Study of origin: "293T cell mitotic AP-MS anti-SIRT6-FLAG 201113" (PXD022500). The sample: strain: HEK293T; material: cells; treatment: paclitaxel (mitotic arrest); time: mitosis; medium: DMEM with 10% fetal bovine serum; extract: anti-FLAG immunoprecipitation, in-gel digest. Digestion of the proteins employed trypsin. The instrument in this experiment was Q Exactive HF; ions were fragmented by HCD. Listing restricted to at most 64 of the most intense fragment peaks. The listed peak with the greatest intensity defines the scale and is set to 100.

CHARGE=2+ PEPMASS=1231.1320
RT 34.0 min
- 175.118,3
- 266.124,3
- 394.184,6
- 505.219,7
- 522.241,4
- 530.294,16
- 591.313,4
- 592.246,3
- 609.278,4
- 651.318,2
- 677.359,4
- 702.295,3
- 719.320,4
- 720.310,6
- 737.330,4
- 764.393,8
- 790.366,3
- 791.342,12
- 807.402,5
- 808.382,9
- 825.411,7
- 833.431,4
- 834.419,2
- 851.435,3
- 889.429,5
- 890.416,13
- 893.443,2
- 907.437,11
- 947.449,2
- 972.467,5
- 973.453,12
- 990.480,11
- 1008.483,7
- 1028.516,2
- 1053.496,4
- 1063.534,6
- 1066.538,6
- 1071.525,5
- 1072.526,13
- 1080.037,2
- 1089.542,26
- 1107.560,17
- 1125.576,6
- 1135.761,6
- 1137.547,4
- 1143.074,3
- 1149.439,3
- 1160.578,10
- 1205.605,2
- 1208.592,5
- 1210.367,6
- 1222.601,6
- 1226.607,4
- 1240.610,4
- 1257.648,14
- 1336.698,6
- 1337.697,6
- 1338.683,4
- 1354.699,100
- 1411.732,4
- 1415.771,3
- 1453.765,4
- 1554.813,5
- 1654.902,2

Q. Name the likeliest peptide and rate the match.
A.
- QQHQSQAVTVPPPGLESFPSQAK	firm, 99%

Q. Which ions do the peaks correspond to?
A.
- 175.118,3 [unassigned]
- 266.124,3 [internal QH]
- 394.184,6 [b_3]
- 505.219,7 [b_4-NH3]
- 522.241,4 [b_4]
- 530.294,16 [y_5]
- 591.313,4 [internal PPPGLE]
- 592.246,3 [b_5-NH3]
- 609.278,4 [b_5]
- 651.318,2 [unassigned]
- 677.359,4 [y_6]
- 702.295,3 [unassigned]
- 719.320,4 [b_6-H2O]
- 720.310,6 [b_6-NH3]
- 737.330,4 [b_6]
- 764.393,8 [y_7]
- 790.366,3 [b_7-H2O]
- 791.342,12 [b_7-NH3]
- 807.402,5 [unassigned]
- 808.382,9 [unassigned]
- 825.411,7 [unassigned]
- 833.431,4 [unassigned]
- 834.419,2 [unassigned]
- 851.435,3 [unassigned]
- 889.429,5 [b_8-H2O]
- 890.416,13 [b_8-NH3]
- 893.443,2 [y_8]
- 907.437,11 [b_8]
- 947.449,2 [unassigned]
- 972.467,5 [unassigned]
- 973.453,12 [unassigned]
- 990.480,11 [b_9-H2O]
- 1008.483,7 [b_9]
- 1028.516,2 [unassigned]
- 1053.496,4 [unassigned]
- 1063.534,6 [y_10]
- 1066.538,6 [unassigned]
- 1071.525,5 [unassigned]
- 1072.526,13 [unassigned]
- 1080.037,2 [unassigned]
- 1089.542,26 [b_10-H2O]
- 1107.560,17 [b_10]
- 1125.576,6 [unassigned]
- 1135.761,6 [unassigned]
- 1137.547,4 [unassigned]
- 1143.074,3 [unassigned]
- 1149.439,3 [unassigned]
- 1160.578,10 [y_11]
- 1205.605,2 [unassigned]
- 1208.592,5 [unassigned]
- 1210.367,6 [unassigned]
- 1222.601,6 [p-NH3^2]
- 1226.607,4 [unassigned]
- 1240.610,4 [y_12-NH3]
- 1257.648,14 [y_12]
- 1336.698,6 [y_13-H2O]
- 1337.697,6 [y_13-H2O iso1]
- 1338.683,4 [unassigned]
- 1354.699,100 [y_13]
- 1411.732,4 [unassigned]
- 1415.771,3 [unassigned]
- 1453.765,4 [y_14]
- 1554.813,5 [y_15]
- 1654.902,2 [unassigned]

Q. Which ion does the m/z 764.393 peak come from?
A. m/z: 764.393 | Ion: y_7 | Description: the last 7 residues (SFPSQAK), charge 1+

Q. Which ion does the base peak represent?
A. m/z 1354.699 is assigned as y_13, that is, the last 13 residues (PPPGLESFPSQAK), charge 1+.

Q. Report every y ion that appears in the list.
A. y5, y6, y7, y8, y10, y11, y12, y13, y14 and y15.